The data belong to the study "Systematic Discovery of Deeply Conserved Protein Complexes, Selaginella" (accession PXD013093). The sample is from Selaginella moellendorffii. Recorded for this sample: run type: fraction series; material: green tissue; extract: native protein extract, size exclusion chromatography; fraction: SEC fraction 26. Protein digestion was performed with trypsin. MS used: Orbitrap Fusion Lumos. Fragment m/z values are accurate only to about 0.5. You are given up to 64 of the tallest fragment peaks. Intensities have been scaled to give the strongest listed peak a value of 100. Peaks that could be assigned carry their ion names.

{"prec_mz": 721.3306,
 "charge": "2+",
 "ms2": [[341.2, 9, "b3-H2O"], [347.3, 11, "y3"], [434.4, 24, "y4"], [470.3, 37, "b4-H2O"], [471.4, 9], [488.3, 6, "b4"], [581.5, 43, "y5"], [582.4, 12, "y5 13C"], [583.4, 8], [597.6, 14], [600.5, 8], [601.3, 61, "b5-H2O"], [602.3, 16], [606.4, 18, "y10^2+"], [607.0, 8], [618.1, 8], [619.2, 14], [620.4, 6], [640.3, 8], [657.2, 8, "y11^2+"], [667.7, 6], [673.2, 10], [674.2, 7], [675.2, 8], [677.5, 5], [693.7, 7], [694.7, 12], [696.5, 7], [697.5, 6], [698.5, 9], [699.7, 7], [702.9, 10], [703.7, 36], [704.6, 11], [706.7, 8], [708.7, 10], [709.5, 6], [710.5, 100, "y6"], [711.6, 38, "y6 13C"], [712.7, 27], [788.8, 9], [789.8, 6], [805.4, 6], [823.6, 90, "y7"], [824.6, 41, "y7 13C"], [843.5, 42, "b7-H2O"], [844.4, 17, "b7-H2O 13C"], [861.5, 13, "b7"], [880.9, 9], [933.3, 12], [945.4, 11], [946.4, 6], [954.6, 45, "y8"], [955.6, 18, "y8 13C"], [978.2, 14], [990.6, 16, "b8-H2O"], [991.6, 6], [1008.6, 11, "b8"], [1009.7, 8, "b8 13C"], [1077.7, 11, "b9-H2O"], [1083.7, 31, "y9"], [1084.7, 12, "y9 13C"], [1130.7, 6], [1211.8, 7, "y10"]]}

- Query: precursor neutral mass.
  Result 1440.647 Da; calc: (m/z − 1.00728) × 2.

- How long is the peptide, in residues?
  Residue count: 12.

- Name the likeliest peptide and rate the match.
  ETQEMLEFSAEK (near certain, 99%)

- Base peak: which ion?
  It is y6 at m/z 710.5: the last 6 residues (EFSAEK), charge 1+.

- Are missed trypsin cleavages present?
  Count: 0.